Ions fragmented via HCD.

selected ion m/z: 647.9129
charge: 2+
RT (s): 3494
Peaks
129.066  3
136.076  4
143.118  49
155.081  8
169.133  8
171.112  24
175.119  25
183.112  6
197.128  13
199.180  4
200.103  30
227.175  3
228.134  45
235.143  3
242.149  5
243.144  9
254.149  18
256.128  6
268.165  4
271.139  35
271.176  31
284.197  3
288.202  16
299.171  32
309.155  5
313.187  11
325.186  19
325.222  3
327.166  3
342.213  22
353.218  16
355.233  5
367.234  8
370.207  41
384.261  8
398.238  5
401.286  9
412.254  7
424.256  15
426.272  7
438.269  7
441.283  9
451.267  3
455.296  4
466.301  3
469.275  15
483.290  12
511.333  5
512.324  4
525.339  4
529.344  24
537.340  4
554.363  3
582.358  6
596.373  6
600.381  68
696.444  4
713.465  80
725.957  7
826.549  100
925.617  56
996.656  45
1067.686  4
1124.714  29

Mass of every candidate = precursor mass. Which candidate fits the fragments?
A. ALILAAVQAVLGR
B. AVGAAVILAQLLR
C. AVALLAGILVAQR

Answer: B, AVGAAVILAQLLR.

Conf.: 99%
Annotated peaks: 826.549 y7 | 713.465 y6 | 600.381 y5 | 925.617 y8 | 143.118 a2 | 228.134 b3 | 996.656 y9 | 370.207 b5 | 299.171 b4 | 271.176 y2-NH3 | 200.103 int AQ | 1124.714 y11 | 175.119 y1 | 529.344 y4 | 171.112 b2 | 342.213 a5 | 288.202 y2 | 469.275 b6 | 313.187 int LAQ | 441.283 a6 | 401.286 y3 | 384.261 y3-NH3 | 426.272 int ILAQ | 582.358 b7 | 242.149 int QL | 355.233 int QLL | 511.333 y4-H2O | 199.180 int IL-CO | 696.444 y6-NH3 | 1067.686 y10 | 554.363 a7 | 227.175 int IL | 451.267 b6-H2O | 284.197 int AVI | 129.066 int GA